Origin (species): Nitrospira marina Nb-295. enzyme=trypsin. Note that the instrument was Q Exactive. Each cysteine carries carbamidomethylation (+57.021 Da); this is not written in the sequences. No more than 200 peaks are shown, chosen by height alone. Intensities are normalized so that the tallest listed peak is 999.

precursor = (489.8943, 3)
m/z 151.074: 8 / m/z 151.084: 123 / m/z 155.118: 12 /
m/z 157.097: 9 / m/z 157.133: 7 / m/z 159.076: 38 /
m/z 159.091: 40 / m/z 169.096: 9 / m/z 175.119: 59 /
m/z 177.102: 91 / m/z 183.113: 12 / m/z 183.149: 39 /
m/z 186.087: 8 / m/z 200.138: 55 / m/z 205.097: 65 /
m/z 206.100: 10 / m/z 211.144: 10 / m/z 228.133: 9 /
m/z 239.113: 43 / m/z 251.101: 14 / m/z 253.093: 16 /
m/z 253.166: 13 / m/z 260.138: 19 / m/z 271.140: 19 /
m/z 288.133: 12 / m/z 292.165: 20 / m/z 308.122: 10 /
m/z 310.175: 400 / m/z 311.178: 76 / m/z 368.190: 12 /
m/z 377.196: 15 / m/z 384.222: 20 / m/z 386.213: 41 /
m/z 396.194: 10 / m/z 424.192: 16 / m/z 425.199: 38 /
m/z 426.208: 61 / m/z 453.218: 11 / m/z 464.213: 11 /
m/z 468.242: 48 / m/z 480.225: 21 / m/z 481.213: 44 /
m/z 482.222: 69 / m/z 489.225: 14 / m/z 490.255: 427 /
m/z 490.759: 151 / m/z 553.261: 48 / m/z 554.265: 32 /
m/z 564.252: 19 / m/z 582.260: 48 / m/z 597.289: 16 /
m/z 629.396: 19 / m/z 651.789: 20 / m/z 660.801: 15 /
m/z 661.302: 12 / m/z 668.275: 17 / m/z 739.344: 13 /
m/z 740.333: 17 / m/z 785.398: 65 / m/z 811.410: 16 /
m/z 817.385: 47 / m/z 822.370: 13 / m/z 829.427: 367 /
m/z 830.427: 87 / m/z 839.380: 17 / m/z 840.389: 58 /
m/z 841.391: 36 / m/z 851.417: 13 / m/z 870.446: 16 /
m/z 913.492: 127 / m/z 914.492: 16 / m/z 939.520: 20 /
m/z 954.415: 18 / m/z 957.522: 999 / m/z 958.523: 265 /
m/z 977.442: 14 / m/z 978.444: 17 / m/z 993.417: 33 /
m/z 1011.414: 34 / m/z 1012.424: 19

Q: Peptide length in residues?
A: 13 residues long.

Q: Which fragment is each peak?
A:
| m/z | ion |
|---|---|
| 310.175 | y_2 |
| 425.199 | y_3 |
| 482.222 | y_4 |
| 553.261 | y_5 |
| 739.344 | y_6 |
| 840.389 | y_7 |
| 977.442 | y_8 |
| 660.801 | y_12^2+ |
| 205.097 | b_2 |
| 292.165 | y_2-H2O |
| 464.213 | y_4-H2O |
| 822.370 | y_7-H2O |
| 480.225 | y_8-H2O^2+ |
| 651.789 | y_12-H2O^2+ |
| 288.133 | b_3-H2O |
| 177.102 | a_2 |
| 424.192 | int TGQH |
| 159.091 | immonium W |
| 206.100 | b_2 M+1 |
| 311.178 | y_2 M+1 |
| 554.265 | y_5 M+1 |
| 661.302 | y_12^2+ M+1 |
| 841.391 | y_7 M+1 |
| 978.444 | y_8 M+1 |

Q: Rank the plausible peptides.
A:
  FGTGQHTWAGN(deam)YK (0.99)

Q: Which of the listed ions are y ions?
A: y2, y3, y4, y5, y6, y7, y8 and y12.

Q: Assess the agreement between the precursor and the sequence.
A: A theoretical m/z of 489.8932 puts the error at +2.2 ppm.